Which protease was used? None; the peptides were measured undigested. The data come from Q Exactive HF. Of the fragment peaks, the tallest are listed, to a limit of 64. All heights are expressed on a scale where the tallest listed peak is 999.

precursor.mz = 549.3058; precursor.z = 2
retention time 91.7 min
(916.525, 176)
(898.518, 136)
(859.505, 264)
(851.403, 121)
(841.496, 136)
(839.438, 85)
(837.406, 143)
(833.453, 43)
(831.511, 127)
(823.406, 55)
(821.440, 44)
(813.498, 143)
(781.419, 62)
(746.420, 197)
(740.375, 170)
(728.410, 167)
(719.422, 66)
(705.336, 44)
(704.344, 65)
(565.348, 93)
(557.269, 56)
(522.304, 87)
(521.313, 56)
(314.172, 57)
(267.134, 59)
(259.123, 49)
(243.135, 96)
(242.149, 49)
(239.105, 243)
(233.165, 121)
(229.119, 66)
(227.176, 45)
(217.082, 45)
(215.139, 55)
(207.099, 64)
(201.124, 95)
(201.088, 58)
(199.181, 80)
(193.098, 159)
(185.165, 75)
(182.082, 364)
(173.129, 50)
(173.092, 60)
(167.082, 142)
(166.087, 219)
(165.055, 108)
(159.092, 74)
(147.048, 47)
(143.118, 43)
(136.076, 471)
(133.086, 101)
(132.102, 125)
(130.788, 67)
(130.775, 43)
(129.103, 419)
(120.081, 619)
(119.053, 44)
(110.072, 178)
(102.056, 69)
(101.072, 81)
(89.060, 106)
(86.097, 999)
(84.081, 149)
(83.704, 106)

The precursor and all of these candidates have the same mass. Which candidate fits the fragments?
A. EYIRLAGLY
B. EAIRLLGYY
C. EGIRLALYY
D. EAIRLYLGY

Candidate D. Counting the matched b and y ions gives 3 for A, 4 for B, 2 for C and 7 for D.

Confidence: very strong
Peak annotations: imm L/I at 86.097 | imm Y at 136.076 | y1+ at 182.082 | b7+ at 859.505 | y2+ at 239.105 | b6+ at 746.420 | b8+ at 916.525 | b6-H2O+ at 728.410 | b8-H2O+ at 898.518 | b7-H2O+ at 841.496 | a7+ at 831.511 | b5-H2O+ at 565.348 | a1+ at 102.056 | a2+ at 173.092 | b2+ at 201.088 | b3+ at 314.172